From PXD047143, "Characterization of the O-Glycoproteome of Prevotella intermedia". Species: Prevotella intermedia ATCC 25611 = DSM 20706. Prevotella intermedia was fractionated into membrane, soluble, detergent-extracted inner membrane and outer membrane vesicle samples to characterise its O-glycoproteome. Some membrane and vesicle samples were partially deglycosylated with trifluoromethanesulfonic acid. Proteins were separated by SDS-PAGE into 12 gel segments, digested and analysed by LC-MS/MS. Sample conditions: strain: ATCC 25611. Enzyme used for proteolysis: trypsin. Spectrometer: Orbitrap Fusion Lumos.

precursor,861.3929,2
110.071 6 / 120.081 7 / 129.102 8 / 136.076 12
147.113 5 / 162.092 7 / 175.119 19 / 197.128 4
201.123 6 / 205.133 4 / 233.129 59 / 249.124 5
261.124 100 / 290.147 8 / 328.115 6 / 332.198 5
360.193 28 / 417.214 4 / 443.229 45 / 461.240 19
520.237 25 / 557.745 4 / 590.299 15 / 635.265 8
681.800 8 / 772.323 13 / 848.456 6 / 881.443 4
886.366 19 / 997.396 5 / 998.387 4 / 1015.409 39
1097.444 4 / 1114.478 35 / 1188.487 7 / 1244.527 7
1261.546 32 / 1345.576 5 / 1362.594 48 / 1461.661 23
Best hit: [Delta:H(2)C(2)]-YAVTFVENHDTEDR
Conf.: 0.90
Lower-ranked matches: none in contention
Precursor error: +1.1 ppm
Cleavages seen: 11 of 13
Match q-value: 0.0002
Residues the ladder does not order: Y1-A2, T11-E12
Ions assigned: 261.12 -> b2; 233.13 -> a2; 1362.59 -> y11; 443.23 -> b4-18; 1015.41 -> y8; 1114.48 -> y9; 1261.55 -> y10; 360.19 -> b3; 520.24 -> y4; 1461.66 -> y12; 175.12 -> y1; 886.37 -> y7; 461.24 -> b4; 590.30 -> b5-18; 772.32 -> y6; 136.08 -> immonium Y; 635.27 -> y5; 681.80 -> y11^2+; 290.15 -> y2; 162.09 -> a1; 1244.53 -> y10-17; 120.08 -> immonium F; 110.07 -> immonium H; 201.12 -> int. VT; 332.20 -> a3; 997.40 -> y8-18; 1345.58 -> y11-17; 249.12 -> int. TF; 557.75 -> y9^2+; 998.39 -> y8-17; 1097.44 -> y9-17